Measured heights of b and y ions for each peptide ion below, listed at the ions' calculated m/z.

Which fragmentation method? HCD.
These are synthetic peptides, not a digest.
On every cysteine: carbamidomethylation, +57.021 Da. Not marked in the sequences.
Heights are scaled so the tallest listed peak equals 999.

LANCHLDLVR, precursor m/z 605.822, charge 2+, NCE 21
175.119 251 y1
185.128 163 b2
274.187 53 y2
299.171 68 b3
387.271 240 y3
456.740 114 y7 2+
459.202 78 b4
502.298 202 y4
513.761 999 y8 2+
549.280 364 y9 2+
596.261 268 b5
615.382 204 y5
709.345 140 b6
752.441 240 y6
824.372 177 b7
912.472 103 y7
937.456 42 b8
1026.515 129 y8
1036.524 144 b9

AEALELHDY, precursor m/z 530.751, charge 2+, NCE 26
182.081 25 y1
201.087 730 b2
272.124 318 b3
297.108 21 y2
338.650 5 y5 2+
385.208 41 b4
395.193 29 y6 2+
430.711 41 y7 2+
434.167 191 y3
440.214 11 b8 2+
495.232 32 y8 2+
514.251 28 b5
547.251 187 y4
627.335 7 b6
676.294 385 y5
764.394 17 b7
789.378 344 y6
860.415 999 y7
879.421 16 b8
989.457 39 y8

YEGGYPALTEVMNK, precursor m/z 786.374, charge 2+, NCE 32
147.113 147 y1
261.156 119 y2
293.113 243 b2
350.135 47 b3
392.196 63 y3
407.156 162 b4
491.265 165 y4
501.768 167 y9 2+
620.307 54 y5
721.355 157 y6
834.439 123 y7
905.476 118 y8
1002.529 999 y9
1279.635 144 y12

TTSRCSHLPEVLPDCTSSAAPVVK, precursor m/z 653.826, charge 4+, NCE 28
147.113 76 y1
246.181 47 y2
336.208 18 y7 2+
379.724 23 y8 2+
415.682 115 b7 2+
442.302 187 y4
461.235 13 b12 3+
472.224 175 b8 2+
493.586 16 b13 3+
510.263 18 y10 2+
513.340 140 y5
531.928 16 b14 3+
584.377 237 y6
585.271 163 b15 3+
585.272 163 b10 2+
616.303 107 y12 2+
634.806 613 b11 2+
671.409 364 y7
691.348 999 b12 2+
758.441 364 y8
797.388 313 b14 2+
830.357 56 b7
859.488 105 y9
877.403 111 b15 2+
927.927 41 b16 2+
943.441 168 b8
1381.689 34 b12

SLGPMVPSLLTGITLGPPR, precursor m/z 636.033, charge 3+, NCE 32
175.119 225 y1
201.123 613 b2
258.145 94 b3
369.224 314 y3
426.246 999 y4
539.330 181 y5
585.307 207 b6
640.378 351 y6
661.396 375 y13 2+
710.930 85 y14 2+
753.462 171 y7
769.391 100 b8
810.483 592 y8
882.475 96 b9
911.531 888 y9
1024.615 325 y10
1321.784 443 y13

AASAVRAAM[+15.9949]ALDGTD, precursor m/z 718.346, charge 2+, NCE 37
134.045 364 y1
143.081 871 b2
230.114 385 b3
235.092 964 y2
292.114 134 y3
301.151 243 b4
314.182 45 b7 2+
349.701 126 b8 2+
400.219 136 b5
407.141 58 y4
423.219 583 b9 2+
458.737 103 b10 2+
520.225 28 y5
556.320 609 b6
591.262 21 y6
627.357 277 b7
698.394 583 b8
845.430 701 b9
916.467 999 b10
1029.551 390 b11
1036.473 44 y10
1144.578 303 b12
1201.599 121 b13
1293.610 27 y13